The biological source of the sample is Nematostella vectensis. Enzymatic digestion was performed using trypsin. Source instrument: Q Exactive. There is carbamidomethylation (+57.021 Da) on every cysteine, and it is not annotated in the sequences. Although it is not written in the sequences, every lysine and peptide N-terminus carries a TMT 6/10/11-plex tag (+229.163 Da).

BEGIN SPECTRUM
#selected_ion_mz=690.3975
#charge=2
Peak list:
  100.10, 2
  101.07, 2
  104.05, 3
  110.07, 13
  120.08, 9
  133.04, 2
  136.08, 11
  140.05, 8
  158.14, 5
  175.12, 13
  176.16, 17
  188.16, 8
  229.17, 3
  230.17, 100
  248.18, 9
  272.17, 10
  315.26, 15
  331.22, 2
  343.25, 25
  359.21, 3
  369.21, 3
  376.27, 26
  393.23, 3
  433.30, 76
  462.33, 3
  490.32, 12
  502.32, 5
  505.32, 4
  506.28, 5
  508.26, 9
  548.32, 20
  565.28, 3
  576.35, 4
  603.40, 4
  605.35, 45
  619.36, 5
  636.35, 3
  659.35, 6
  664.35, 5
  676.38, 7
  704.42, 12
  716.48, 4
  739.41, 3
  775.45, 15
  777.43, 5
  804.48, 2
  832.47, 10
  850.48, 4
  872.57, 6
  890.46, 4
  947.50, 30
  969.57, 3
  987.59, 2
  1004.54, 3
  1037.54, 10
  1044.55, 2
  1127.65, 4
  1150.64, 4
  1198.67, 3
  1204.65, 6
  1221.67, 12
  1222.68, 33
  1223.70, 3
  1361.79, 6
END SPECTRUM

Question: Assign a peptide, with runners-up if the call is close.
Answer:
1. LFDVQDGK - 99%

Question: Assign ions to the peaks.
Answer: 101.07 imm. Q, 120.08 imm. F, 230.17 cleaved tag, 315.26 a1+, 343.25 b1+, 376.27 y1+, 433.30 y2+, 462.33 a2+, 490.32 b2+, 548.32 y3+, 605.35 b3+, 659.35 y4-NH3+, 676.38 y4+, 704.42 b4+, 775.45 y5+, 804.48 a5+, 832.47 b5+, 947.50 b6+, 1037.54 y7+

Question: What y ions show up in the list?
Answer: y1, y2, y3, y4, y5 and y7.